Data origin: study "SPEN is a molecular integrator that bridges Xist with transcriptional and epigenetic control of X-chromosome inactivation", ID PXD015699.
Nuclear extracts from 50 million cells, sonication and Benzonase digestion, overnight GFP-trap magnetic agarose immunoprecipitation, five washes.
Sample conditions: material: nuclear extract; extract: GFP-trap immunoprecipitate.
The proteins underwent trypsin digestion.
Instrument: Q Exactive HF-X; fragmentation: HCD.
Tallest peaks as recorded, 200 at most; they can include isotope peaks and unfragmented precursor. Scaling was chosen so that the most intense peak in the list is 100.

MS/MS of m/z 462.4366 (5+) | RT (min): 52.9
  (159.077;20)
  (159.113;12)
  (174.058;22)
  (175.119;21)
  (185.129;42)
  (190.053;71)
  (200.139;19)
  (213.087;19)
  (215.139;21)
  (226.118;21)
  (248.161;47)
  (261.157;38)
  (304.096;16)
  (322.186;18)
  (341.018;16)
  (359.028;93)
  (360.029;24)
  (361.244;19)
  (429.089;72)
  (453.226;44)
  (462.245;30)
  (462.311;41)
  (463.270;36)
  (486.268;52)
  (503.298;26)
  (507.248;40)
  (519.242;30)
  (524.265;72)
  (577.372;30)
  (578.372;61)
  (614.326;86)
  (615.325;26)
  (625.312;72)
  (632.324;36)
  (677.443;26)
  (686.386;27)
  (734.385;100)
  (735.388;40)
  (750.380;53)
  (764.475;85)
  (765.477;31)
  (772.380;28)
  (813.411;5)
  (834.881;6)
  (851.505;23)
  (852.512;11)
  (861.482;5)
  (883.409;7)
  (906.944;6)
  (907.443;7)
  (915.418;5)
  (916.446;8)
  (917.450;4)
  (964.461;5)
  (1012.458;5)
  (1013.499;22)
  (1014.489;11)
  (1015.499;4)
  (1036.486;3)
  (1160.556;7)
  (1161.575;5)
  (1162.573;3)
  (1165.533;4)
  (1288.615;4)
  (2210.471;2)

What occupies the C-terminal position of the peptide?
Residue: lysine (K).

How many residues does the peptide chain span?
Its length is 20 residues.

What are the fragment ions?
y2 +NK 261.157; y4 +EE 519.242; y5 +L 632.324; y7 +HF 916.446; y8 +P 1013.499; y8^2+ 507.248; y9 +F 1160.556; y10 +Q 1288.615; y15^2+ 906.944; y16^2+ +D 964.461; b2 +LA 185.129; y5-18 614.326; int(DGM) 304.096; y5-18 iso1 615.325; y15^2+ iso1 907.443; y7 iso1 917.450

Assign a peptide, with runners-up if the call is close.
LAVPDGMAKHQFPHFLEENK
Reliability: confident
Probable co-eluting peptide: RISEQFTAMFR/3 at m/z 462.57, with y1 175.119; y2 322.186; y3 453.226; b4 486.268; y4 524.265; y5 625.312; y6 772.380